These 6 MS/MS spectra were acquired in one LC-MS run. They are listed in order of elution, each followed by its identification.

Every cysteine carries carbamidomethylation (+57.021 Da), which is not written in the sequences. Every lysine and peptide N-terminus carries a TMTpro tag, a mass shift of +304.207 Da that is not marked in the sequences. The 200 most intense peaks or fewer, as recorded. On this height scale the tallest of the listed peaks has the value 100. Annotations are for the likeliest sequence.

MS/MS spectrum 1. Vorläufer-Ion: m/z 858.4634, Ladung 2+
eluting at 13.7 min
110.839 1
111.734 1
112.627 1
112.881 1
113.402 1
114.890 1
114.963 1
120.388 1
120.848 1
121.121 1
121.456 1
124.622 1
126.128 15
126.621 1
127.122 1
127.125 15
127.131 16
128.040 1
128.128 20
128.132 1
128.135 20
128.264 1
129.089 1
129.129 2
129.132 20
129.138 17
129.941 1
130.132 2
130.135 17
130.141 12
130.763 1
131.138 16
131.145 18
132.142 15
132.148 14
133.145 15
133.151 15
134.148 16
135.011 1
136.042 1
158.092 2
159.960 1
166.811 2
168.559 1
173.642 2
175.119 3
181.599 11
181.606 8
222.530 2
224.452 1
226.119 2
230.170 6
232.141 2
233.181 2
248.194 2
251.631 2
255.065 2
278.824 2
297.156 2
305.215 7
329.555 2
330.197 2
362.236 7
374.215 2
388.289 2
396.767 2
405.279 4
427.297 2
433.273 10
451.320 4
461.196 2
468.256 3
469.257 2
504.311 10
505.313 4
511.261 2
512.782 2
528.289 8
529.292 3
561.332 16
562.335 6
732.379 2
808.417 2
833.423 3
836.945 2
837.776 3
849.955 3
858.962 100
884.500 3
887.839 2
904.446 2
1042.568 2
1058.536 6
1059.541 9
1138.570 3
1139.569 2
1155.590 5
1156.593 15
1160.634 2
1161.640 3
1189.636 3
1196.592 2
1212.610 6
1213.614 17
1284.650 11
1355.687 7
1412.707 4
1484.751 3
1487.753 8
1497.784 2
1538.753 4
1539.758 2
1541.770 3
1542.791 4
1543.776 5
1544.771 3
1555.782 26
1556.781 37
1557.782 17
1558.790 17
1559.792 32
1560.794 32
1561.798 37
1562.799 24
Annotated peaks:
mz,ion
175.119,y1
232.141,y2
374.215,y4
528.289,y6
732.379,y8
833.423,y9
1058.536,y12
1155.590,y13
1212.610,y14
362.236,b1
433.273,b2
504.311,b3
561.332,b4
158.092,y1-17
511.261,y6-17
1138.570,y13-17
405.279,a2
849.955,parent-17^2
226.119,internal-AGP
297.156,internal-AAGP
305.215,whole tag
126.128,tag reporter
127.122,tag reporter
127.125,tag reporter
127.131,tag reporter
128.128,tag reporter
128.132,tag reporter
128.135,tag reporter
129.129,tag reporter
129.132,tag reporter
129.138,tag reporter
130.132,tag reporter
130.135,tag reporter
130.141,tag reporter
131.138,tag reporter
131.145,tag reporter
132.142,tag reporter
132.148,tag reporter
133.145,tag reporter
133.151,tag reporter
134.148,tag reporter
505.313,b3 13C
529.292,y6 13C
562.335,b4 13C
1139.569,y13-17 13C
Likeliest peptide: GAAGPPGATGFPGAAGR (99%)
Chemical formula: C69[13C]7H119N21[15N]2O22; Monoisotopic mass: 1714.9076 Da; Precursor error: +2.7 ppm; Share of listed intensity explained: 42%; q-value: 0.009; Organism: Mus musculus

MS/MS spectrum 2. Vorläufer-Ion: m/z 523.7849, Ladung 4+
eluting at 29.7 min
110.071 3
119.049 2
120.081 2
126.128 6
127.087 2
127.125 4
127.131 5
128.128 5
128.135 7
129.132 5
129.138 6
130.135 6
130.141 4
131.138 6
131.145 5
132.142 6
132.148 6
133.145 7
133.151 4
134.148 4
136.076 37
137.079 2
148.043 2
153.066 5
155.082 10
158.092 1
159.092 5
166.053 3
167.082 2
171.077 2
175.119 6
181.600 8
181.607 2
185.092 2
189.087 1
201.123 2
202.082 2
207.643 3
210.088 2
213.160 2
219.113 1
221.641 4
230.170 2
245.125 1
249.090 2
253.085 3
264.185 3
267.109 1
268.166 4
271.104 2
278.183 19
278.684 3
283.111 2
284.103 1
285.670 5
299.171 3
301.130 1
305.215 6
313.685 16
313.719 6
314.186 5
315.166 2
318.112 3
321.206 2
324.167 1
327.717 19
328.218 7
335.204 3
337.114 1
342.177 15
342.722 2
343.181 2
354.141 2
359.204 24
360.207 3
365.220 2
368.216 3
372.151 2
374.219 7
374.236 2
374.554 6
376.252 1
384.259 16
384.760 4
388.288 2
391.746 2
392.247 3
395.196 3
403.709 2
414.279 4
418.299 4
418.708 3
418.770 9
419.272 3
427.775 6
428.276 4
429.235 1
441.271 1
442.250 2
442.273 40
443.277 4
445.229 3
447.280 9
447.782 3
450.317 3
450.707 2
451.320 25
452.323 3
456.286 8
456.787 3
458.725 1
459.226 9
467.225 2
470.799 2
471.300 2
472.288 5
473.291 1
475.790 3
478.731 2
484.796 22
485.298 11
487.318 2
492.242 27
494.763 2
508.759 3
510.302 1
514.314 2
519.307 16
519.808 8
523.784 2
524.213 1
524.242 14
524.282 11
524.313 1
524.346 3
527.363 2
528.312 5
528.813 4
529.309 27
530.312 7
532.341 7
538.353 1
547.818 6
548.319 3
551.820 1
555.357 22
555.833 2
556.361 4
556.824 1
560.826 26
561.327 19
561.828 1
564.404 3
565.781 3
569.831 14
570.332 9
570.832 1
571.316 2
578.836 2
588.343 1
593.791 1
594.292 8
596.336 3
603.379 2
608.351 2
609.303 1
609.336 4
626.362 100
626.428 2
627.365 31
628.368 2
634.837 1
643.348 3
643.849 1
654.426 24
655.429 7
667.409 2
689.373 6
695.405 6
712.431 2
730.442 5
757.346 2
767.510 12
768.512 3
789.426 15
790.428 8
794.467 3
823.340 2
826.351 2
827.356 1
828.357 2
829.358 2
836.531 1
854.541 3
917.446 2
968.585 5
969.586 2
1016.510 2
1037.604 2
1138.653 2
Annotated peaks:
mz,ion
175.119,y1
359.204,y3
472.288,y4
529.309,y5
626.362,y6
313.685,y6^2
789.426,y7
442.273,b1
221.641,b1^2
555.357,b2
278.183,b2^2
654.426,b3
327.717,b3^2
767.510,b4
384.259,b4^2
854.541,b5
427.775,b5^2
456.286,b6^2
968.585,b7
484.796,b7^2
528.312,b8^2
578.836,b9^2
158.092,y1-17
245.125,y2-17
342.177,y3-17
608.351,y6-18
609.336,y6-17
836.531,b5-18
418.770,b5-18^2
447.280,b6-18^2
475.790,b7-18^2
1037.604,b8-18
519.307,b8-18^2
1138.653,b9-18
569.831,b9-18^2
643.348,b10-18^2
414.279,a1
527.363,a2
626.428,a3
523.784,parent^4
127.087,internal-PG-28
155.082,internal-PG
167.082,internal-PS-18
171.077,internal-ST-18
185.092,internal-PS
189.087,internal-ST
201.123,internal-LS
202.082,internal-SGG
213.160,internal-IV
249.090,internal-TM(+15.99)
268.166,internal-PGL
315.166,internal-LSGG
365.220,internal-PGLP
110.071,immonium H
136.076,immonium Y
305.215,whole tag
126.128,tag reporter
127.125,tag reporter
127.131,tag reporter
128.128,tag reporter
128.135,tag reporter
129.132,tag reporter
129.138,tag reporter
130.135,tag reporter
130.141,tag reporter
131.138,tag reporter
131.145,tag reporter
132.142,tag reporter
132.148,tag reporter
133.145,tag reporter
133.151,tag reporter
134.148,tag reporter
137.079,immonium Y 13C
278.684,b2^2 13C
314.186,y6^2 13C
328.218,b3^2 13C
343.181,y3-17 13C
360.207,y3 13C
384.760,b4^2 13C
419.272,b5-18^2 13C
428.276,b5^2 13C
443.277,b1 13C
447.782,b6-18^2 13C
456.787,b6^2 13C
473.291,y4 13C
485.298,b7^2 13C
519.808,b8-18^2 13C
528.813,b8^2 13C
530.312,y5 13C
556.361,b2 13C
570.332,b9-18^2 13C
570.832,b9-18^2 13C2
627.365,y6 13C
628.368,y6 13C2
643.849,b10-18^2 13C
655.429,b3 13C
768.512,b4 13C
790.428,y7 13C
969.586,b7 13C
Likeliest peptide: HIVLSGGSTM(+15.99)YPGLPSR (99%)
Chemical formula: C86[13C]7H151N23[15N]2O27S; Monoisotopic mass: 2091.1108 Da; Precursor error: -0.1 ppm; Share of listed intensity explained: 68%; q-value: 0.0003; Organism: Mus musculus

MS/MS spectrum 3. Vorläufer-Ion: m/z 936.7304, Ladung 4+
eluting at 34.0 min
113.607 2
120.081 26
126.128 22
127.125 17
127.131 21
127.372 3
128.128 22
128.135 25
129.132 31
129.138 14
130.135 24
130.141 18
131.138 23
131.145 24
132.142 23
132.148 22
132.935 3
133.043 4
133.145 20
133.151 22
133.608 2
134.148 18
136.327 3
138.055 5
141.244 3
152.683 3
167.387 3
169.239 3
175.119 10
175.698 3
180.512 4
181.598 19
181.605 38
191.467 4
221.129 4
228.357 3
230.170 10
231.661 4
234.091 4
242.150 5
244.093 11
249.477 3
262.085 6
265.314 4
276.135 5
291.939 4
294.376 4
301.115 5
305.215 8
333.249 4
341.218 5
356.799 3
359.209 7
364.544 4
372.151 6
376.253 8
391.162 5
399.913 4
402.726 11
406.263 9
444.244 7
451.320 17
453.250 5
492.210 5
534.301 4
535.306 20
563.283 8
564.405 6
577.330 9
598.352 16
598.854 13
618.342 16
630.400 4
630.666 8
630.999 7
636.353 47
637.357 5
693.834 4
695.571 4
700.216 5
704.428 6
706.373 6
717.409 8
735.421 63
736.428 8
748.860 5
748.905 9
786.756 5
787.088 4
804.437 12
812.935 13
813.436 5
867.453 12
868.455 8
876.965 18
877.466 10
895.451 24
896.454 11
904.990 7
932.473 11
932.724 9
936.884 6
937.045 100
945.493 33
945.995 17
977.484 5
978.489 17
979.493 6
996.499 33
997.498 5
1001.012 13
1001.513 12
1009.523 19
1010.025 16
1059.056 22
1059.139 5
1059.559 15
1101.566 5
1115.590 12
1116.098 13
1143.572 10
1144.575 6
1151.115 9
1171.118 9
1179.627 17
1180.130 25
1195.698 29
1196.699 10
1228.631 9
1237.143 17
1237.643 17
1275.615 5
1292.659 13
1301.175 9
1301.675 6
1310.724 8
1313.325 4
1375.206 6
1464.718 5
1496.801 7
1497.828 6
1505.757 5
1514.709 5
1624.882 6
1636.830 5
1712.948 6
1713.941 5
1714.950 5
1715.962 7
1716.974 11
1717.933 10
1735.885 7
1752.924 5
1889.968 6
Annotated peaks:
mz,ion
175.119,y1
577.330,y5
706.373,y6
1195.698,y8
598.352,y8^2
1310.724,y9
1496.801,y10
748.905,y10^2
812.935,y11^2
1752.924,y12
876.965,y12^2
1889.968,y13
945.493,y13^2
630.666,y13^3
1009.523,y14^2
1059.056,y15^2
1115.590,y16^2
1151.115,y17^2
1179.627,y18^2
786.756,y18^3
1237.143,y19^2
1301.175,y20^2
406.263,b1
535.306,b2
636.353,b3
735.421,b4
895.451,b5
996.499,b6
1143.572,b7
1514.709,b11
1735.885,y12-17
1001.012,y14-17^2
1171.118,y18-17^2
1228.631,y19-17^2
1292.659,y20-17^2
618.342,b3-18
717.409,b4-18
978.489,b6-18
867.453,a5
932.473,parent-17^4
234.091,internal-CT-28
242.150,internal-GAL
244.093,internal-QD
262.085,internal-CT
276.135,internal-FQ
301.115,internal-QDG
341.218,internal-LVQ
372.151,internal-QDGA
391.162,internal-FQD
492.210,internal-TFQD
120.081,immonium F
133.043,immonium C(cam)
305.215,whole tag
126.128,tag reporter
127.125,tag reporter
127.131,tag reporter
128.128,tag reporter
128.135,tag reporter
129.132,tag reporter
129.138,tag reporter
130.135,tag reporter
130.141,tag reporter
131.138,tag reporter
131.145,tag reporter
132.142,tag reporter
132.148,tag reporter
133.145,tag reporter
133.151,tag reporter
134.148,tag reporter
598.854,y8^2 13C
630.999,y13^3 13C
637.357,b3 13C
736.428,b4 13C
787.088,y18^3 13C
813.436,y11^2 13C
868.455,a5 13C
877.466,y12^2 13C
896.454,b5 13C
932.724,parent-17^4 13C
945.995,y13^2 13C
979.493,b6-18 13C
997.498,b6 13C
1001.513,y14-17^2 13C
1010.025,y14^2 13C
1059.559,y15^2 13C
1116.098,y16^2 13C
1144.575,b7 13C
1180.130,y18^2 13C
1196.699,y8 13C
1237.643,y19^2 13C
1301.675,y20^2 13C
Likeliest peptide: TETVCTFQDGALVQHQQWDGKESTITR (99%)
Chemical formula: C149[13C]14H257N41[15N]4O53S; Monoisotopic mass: 3742.8870 Da; Precursor error: +1.5 ppm; Share of listed intensity explained: 73%; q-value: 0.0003; Organism: Mus musculus

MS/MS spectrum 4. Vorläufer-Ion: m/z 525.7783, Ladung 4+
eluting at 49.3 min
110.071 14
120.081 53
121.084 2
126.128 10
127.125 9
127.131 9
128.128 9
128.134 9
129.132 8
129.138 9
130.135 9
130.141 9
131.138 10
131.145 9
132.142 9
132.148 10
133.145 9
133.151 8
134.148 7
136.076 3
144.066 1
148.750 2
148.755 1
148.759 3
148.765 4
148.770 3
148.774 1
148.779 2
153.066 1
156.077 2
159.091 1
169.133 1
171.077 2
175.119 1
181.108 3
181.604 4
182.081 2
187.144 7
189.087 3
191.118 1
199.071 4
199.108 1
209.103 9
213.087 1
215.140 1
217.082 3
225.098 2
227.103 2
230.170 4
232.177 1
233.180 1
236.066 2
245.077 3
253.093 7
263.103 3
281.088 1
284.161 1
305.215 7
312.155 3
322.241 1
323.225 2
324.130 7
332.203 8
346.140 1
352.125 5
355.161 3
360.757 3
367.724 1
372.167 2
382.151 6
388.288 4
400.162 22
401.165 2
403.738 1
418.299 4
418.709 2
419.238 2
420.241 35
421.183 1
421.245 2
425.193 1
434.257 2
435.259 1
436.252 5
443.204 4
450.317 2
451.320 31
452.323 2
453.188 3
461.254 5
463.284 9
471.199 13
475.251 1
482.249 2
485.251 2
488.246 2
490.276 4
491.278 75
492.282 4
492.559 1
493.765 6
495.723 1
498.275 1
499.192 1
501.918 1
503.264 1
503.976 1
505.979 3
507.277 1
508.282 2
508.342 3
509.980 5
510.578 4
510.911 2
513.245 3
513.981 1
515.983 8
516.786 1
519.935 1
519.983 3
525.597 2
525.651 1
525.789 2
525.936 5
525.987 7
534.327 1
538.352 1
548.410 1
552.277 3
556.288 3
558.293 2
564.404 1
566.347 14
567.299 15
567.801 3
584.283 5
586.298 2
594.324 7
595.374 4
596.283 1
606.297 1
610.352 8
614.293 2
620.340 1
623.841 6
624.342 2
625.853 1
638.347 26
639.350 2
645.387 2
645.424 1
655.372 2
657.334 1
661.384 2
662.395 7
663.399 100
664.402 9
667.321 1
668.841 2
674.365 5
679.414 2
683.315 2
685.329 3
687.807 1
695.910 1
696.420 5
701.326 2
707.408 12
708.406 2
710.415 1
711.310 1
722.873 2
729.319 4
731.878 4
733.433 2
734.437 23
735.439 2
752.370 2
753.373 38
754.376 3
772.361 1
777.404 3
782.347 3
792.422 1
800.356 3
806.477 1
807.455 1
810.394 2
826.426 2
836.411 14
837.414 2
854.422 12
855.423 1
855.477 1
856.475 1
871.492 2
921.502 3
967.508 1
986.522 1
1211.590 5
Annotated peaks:
mz,ion
451.320,y1
566.347,y2
663.399,y3
332.203,y3^2
734.437,y4
367.724,y4^2
871.492,y5
436.252,y5^2
986.522,y6
493.765,y6^2
567.299,y7^2
623.841,y8^2
674.365,y9^2
731.878,y10^2
420.241,b1
491.278,b2
638.347,b3
753.373,b4
854.422,b5
967.508,b6
645.387,y3-18
485.251,y6-17^2
558.293,y7-18^2
722.873,y10-18^2
620.340,b3-18
836.411,b5-18
1211.590,b8-18
463.284,a2
610.352,a3
826.426,a5
181.108,internal-HA-28
187.144,internal-TL-28
189.087,internal-DT-28
199.071,internal-DT-18
209.103,internal-HA
213.087,internal-PD
215.140,internal-TL
217.082,internal-DT
225.098,internal-DH-28
253.093,internal-DH
263.103,internal-FD
324.130,internal-DHA
400.162,internal-FDH
421.183,internal-DHAP
471.199,internal-FDHA
513.245,internal-LFDH
110.071,immonium H
120.081,immonium F
305.215,whole tag
126.128,tag reporter
127.125,tag reporter
127.131,tag reporter
128.128,tag reporter
128.134,tag reporter
129.132,tag reporter
129.138,tag reporter
130.135,tag reporter
130.141,tag reporter
131.138,tag reporter
131.145,tag reporter
132.142,tag reporter
132.148,tag reporter
133.145,tag reporter
133.151,tag reporter
134.148,tag reporter
121.084,immonium F 13C
401.165,internal-FDH 13C
421.245,b1 13C
452.323,y1 13C
492.282,b2 13C
567.801,y7^2 13C
624.342,y8^2 13C
639.350,b3 13C
664.402,y3 13C
735.439,y4 13C
754.376,b4 13C
837.414,b5-18 13C
855.423,b5 13C
Likeliest peptide: DAFDTLFDHAPDK (99%)
Chemical formula: C83[13C]14H144N18[15N]4O29; Monoisotopic mass: 2099.0821 Da; Precursor error: +1.0 ppm; Share of listed intensity explained: 74%; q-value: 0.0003

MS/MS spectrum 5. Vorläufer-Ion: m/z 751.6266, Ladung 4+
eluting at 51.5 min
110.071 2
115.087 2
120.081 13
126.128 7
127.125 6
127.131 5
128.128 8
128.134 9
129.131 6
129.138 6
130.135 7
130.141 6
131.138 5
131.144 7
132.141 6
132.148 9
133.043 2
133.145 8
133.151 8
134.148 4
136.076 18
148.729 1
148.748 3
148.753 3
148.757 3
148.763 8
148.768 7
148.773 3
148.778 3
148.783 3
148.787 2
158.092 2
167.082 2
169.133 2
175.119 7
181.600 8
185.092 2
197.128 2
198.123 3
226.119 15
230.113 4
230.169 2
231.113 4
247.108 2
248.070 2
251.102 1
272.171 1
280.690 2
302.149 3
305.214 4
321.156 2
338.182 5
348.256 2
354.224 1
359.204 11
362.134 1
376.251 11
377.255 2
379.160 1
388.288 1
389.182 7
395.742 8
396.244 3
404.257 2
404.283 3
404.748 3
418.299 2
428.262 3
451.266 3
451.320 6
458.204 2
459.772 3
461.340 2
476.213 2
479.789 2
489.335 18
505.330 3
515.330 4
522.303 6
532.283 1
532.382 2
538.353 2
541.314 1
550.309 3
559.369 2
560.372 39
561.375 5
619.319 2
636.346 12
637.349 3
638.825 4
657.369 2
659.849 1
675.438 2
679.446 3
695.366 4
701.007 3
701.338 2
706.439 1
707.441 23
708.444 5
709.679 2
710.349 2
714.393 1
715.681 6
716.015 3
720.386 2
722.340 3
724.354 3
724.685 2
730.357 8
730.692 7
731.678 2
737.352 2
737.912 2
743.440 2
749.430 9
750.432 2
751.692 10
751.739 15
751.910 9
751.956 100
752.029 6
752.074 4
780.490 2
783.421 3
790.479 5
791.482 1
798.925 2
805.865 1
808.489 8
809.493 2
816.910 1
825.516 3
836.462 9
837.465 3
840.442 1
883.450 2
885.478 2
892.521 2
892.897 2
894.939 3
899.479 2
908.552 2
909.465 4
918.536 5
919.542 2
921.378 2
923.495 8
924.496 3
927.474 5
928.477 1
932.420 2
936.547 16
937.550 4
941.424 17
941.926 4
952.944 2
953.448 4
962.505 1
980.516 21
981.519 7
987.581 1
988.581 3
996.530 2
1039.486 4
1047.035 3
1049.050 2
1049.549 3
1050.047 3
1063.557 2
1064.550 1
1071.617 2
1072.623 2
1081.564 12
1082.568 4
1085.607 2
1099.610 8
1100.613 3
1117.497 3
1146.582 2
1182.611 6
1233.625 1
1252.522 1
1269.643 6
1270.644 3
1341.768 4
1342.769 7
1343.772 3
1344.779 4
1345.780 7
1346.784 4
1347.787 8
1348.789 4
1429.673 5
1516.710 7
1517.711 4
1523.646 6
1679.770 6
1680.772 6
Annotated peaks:
mz,ion
175.119,y1
338.182,y2
451.266,y3
522.303,y4
636.346,y5
749.430,y6
836.462,y7
923.495,y8
980.516,y9
1081.564,y10
1182.611,y11
1269.643,y12
1429.673,y13
1516.710,y14
1679.770,y15
952.944,y17^2
376.251,b1
489.335,b2
560.372,b3
707.441,b4
808.489,b5
936.547,b6
1099.610,b7
158.092,y1-17
321.156,y2-17
619.319,y5-17
962.505,y9-18
1063.557,y10-18
532.283,y10-18^2
790.479,b5-18
918.536,b6-18
348.256,a1
461.340,a2
532.382,a3
679.446,a4
780.490,a5
908.552,a6
1071.617,a7
198.123,internal-PQ-28
226.119,internal-PQ
230.113,internal-TQ
248.070,internal-SC
251.102,internal-YS
379.160,internal-QYS
389.182,internal-QYP
476.213,internal-PQYS
120.081,immonium F
133.043,immonium C(cam)
136.076,immonium Y
305.214,whole tag
126.128,tag reporter
127.125,tag reporter
127.131,tag reporter
128.128,tag reporter
128.134,tag reporter
129.131,tag reporter
129.138,tag reporter
130.135,tag reporter
130.141,tag reporter
131.138,tag reporter
131.144,tag reporter
132.141,tag reporter
132.148,tag reporter
133.145,tag reporter
133.151,tag reporter
134.148,tag reporter
377.255,b1 13C
561.375,b3 13C
637.349,y5 13C
708.444,b4 13C
750.432,y6 13C
791.482,b5-18 13C
809.493,b5 13C
837.465,y7 13C
919.542,b6-18 13C
924.496,y8 13C
937.550,b6 13C
953.448,y17^2 13C
981.519,y9 13C
1072.623,a7 13C
1082.568,y10 13C
1100.613,b7 13C
1270.644,y12 13C
1517.711,y14 13C
1680.772,y15 13C
Likeliest peptide: AIAFTQYPQYSCSTTGSSLNAIYR (99%)
Chemical formula: C127[13C]7H204N32[15N]2O42S; Monoisotopic mass: 3002.4769 Da; Precursor error: +0.1 ppm; Share of listed intensity explained: 52%; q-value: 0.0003; Organism: Mus musculus

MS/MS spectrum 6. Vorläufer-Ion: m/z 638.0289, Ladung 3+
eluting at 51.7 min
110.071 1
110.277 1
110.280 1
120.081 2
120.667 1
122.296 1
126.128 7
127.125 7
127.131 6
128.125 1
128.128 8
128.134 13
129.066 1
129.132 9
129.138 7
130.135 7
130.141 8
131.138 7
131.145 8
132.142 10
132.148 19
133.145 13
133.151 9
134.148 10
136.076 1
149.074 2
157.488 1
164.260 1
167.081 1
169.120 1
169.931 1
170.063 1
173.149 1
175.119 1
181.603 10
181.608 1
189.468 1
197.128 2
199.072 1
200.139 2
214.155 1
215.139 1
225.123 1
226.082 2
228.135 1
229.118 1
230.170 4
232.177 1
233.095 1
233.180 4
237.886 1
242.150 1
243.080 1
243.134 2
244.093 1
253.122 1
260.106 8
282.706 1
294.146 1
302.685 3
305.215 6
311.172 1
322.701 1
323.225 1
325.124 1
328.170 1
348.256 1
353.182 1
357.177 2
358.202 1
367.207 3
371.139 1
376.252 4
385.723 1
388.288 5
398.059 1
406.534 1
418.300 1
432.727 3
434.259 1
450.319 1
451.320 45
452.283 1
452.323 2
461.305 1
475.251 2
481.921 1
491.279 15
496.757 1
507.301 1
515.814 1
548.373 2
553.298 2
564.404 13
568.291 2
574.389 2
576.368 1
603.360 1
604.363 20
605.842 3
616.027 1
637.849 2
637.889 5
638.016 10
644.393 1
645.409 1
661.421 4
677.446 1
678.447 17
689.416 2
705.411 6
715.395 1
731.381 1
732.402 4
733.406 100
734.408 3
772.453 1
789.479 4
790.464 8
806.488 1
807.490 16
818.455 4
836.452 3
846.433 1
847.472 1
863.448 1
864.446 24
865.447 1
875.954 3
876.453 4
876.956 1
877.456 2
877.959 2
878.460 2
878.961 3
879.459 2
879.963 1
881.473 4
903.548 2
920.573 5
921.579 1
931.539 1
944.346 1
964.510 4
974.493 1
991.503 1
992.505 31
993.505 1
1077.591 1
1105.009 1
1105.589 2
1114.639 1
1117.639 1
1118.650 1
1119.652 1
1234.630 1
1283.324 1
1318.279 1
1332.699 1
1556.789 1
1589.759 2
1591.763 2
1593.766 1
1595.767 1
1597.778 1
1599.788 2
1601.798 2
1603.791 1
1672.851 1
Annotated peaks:
mz,ion
451.320,y1
564.404,y2
282.706,y2^2
678.447,y3
807.490,y4
920.573,y5
376.252,b1
491.279,b2
604.363,b3
733.406,b4
864.446,b5
992.505,b6
1105.589,b7
1234.630,b8
661.421,y3-17
789.479,y4-18
790.464,y4-17
903.548,y5-17
515.814,y6-18^2
715.395,b4-18
846.433,b5-18
974.493,b6-18
348.256,a1
576.368,a3
705.411,a4
836.452,a5
964.510,a6
1077.591,a7
200.139,internal-NL-28
214.155,internal-QI-28
215.139,internal-LE-28
225.123,internal-LE-18
226.082,internal-EN-18
228.135,internal-NL
229.118,internal-DL
242.150,internal-QI
243.134,internal-LE
244.093,internal-EN
260.106,internal-MQ
357.177,internal-IEN
305.215,whole tag
126.128,tag reporter
127.125,tag reporter
127.131,tag reporter
128.125,tag reporter
128.128,tag reporter
128.134,tag reporter
129.132,tag reporter
129.138,tag reporter
130.135,tag reporter
130.141,tag reporter
131.138,tag reporter
131.145,tag reporter
132.142,tag reporter
132.148,tag reporter
133.145,tag reporter
133.151,tag reporter
134.148,tag reporter
452.323,y1 13C
734.408,b4 13C
865.447,b5 13C
921.579,y5 13C
993.505,b6 13C
Likeliest peptide: ADLEMQIENLK (99%)
Chemical formula: C71[13C]14H144N16[15N]4O26S; Monoisotopic mass: 1911.0632 Da; Precursor error: +0.8 ppm; Share of listed intensity explained: 76%; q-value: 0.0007

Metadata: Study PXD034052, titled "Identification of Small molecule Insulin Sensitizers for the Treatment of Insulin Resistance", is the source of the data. Species of origin: Mus musculus. Peptides were generated by digestion with trypsin. Tandem mass spectra were obtained on Orbitrap Eclipse by means of HCD fragmentation.